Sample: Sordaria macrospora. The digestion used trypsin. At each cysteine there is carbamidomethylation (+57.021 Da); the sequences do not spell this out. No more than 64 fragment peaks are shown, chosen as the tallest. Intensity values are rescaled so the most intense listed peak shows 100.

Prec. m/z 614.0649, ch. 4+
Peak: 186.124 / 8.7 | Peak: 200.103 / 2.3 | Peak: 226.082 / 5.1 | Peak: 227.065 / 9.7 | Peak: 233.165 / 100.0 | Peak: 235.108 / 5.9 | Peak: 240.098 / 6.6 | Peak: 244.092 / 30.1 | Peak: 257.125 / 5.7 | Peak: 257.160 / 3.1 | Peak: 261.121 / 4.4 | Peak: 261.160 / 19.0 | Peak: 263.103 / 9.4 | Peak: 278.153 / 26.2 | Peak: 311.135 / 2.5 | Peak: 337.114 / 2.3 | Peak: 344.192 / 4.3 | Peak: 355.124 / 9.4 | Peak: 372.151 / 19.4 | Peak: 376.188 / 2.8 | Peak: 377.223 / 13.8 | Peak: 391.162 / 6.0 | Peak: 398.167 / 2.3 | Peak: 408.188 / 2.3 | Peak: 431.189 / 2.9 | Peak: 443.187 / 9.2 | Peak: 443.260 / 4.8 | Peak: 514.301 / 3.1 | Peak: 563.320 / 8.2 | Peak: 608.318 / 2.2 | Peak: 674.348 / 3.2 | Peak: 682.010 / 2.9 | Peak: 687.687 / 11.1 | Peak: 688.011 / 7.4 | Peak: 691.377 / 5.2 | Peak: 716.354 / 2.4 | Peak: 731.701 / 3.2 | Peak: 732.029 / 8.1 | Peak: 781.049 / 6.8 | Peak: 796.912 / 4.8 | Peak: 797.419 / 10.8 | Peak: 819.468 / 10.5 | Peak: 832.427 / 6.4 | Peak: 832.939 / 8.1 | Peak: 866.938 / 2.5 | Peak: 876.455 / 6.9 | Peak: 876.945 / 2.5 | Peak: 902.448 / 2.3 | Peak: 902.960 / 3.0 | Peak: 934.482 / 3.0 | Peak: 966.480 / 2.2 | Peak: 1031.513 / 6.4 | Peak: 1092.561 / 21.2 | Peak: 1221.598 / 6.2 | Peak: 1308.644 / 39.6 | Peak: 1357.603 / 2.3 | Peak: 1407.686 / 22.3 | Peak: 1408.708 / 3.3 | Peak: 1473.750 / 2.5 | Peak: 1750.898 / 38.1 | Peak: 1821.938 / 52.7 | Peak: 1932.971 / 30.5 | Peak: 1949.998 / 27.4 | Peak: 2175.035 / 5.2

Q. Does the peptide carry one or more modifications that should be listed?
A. The answer is no.

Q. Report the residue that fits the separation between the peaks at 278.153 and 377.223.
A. The match is valine (V): gap 99.070, residue mass 99.068.

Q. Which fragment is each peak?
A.
mz,ion
278.153,y2 +MK
377.223,y3 +V
563.320,y5 +SV
691.377,y6 +Q
819.468,y7 +K
1092.561,y10 +GTD
1221.598,y11 +E
1308.644,y12 +S
796.912,y15^2 +GKV
832.427,y16^2 +A
1750.898,y17 +S
1821.938,y18 +A
1949.998,y19 +Q
731.701,y21^3 +DQ
261.160,b2 +LF
376.188,b3 +D
674.348,y6-NH3
866.938,y17-H2O^2
902.960,y18-NH3^2
1932.971,y19-NH3
966.480,y19-H2O^2
2175.035,y21-H2O
233.165,a2
186.124,int GK
200.103,int QA
235.108,int FD-CO
244.092,int DQ
257.125,int QQ
257.160,int KQ
263.103,int FD
344.192,int KQS
372.151,int DQQ
391.162,int FDQ
443.187,int DQQA
443.260,int KQSV
732.029,y21^3 13C

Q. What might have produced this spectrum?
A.
1. LFDQQASAGKVSEGTDKQSVVMK	99%

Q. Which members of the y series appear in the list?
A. y2, y3, y5, y6, y7, y10, y11, y12, y15, y16, y17, y18, y19 and y21.

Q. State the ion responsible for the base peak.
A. The signal at m/z 233.165 corresponds to a2, namely the first 2 residues (LF), charge 1+, minus CO.

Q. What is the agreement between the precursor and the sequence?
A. Against the calculated m/z of 614.0640, the error is +1.5 ppm.